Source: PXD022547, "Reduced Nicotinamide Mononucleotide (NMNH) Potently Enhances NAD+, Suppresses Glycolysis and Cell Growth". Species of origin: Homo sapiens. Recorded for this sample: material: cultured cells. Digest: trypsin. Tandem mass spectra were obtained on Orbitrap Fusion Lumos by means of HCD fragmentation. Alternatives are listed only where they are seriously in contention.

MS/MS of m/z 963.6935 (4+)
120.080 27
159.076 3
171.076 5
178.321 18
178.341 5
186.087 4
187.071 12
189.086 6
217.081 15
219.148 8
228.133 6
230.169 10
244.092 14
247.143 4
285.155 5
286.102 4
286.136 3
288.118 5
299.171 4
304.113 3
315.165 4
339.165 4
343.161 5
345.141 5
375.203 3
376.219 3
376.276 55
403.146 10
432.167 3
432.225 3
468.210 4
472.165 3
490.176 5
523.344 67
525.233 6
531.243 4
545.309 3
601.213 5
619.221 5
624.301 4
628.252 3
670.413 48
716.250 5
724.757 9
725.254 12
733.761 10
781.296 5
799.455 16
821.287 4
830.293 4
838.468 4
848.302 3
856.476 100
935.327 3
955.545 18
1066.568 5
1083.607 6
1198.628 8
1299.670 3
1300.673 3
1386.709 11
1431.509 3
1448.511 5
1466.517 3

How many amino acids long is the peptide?
34 amino acid residues.

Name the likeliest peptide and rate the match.
- TDADSESDNSDNNTIFVQGLGEGVSTDQVGEFFK(+229.16) 99%

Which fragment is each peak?
856.48 is y5, 523.34 is y2, 376.28 is y1, 670.41 is y3, 120.08 is immonium F, 955.55 is y6, 799.46 is y4, 217.08 is b2, 244.09 is internal DQ, 187.07 is internal DA, 1386.71 is y10, 230.17 is whole tag, 403.15 is b4, 1198.63 is y8, 219.15 is internal FV-CO, 189.09 is a2, 228.13 is internal VQ, 1083.61 is y7, 1448.51 is b14-H2O, 619.22 is b6, 288.12 is b3, 601.21 is b6-H2O, 345.14 is internal TDQ, 1066.57 is y7-NH3, 490.18 is b5, 285.16 is internal VQG, 343.16 is internal DQV, 838.47 is y5-H2O, 299.17 is internal QGL, 186.09 is internal QG, 286.10 is internal SES-H2O, 821.29 is b8, 247.14 is internal FV, 375.20 is internal FVQ, 1300.67 is y9 isotope, 304.11 is internal SES, 159.08 is internal DA-CO, 1299.67 is y9, 432.23 is internal FVQG, 1466.52 is b14, 935.33 is b9, 472.17 is b5-H2O

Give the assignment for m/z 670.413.
The annotation at m/z 670.413 is y3, which stands for the last 3 residues (FFK), charge 1+.

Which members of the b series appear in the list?
b2, b3, b4, b5, b6, b8, b9 and b14.

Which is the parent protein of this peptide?
TATA-binding protein-associated factor 2N (TAF15, Q92804), residues 222 to 255.